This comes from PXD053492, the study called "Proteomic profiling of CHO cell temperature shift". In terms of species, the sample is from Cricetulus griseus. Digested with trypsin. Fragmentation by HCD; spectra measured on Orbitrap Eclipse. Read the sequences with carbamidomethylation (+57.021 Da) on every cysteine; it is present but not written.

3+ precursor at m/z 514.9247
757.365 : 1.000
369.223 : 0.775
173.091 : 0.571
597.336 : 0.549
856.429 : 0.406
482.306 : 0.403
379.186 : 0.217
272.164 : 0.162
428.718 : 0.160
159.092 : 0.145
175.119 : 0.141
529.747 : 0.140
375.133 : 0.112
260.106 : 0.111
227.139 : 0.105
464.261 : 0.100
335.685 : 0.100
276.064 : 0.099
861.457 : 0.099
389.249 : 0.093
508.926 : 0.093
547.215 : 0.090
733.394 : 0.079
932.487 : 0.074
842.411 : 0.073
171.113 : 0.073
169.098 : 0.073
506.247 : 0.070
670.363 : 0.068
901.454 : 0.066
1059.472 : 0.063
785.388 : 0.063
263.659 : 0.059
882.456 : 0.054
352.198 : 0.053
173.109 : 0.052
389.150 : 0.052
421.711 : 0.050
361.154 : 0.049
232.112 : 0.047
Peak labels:
y1	175.119
y3	389.249
y4^2	263.659
y6	670.363
y6^2	335.685
y7	785.388
y8	842.411
y8^2	421.711
y10^2	529.747
b2-NH3	169.098
precursor-H2O^3	508.926
immonium W	159.092
Rank 1: KGIWSEGN[Deamidated]GSHTIR [secure, 99%]
Modified residues: deamidation on N8
Backbone bonds with an ion: 7 of 13
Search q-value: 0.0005
Residues the ladder does not order: K1-W4, S5-E6, G9-S10, T12-I13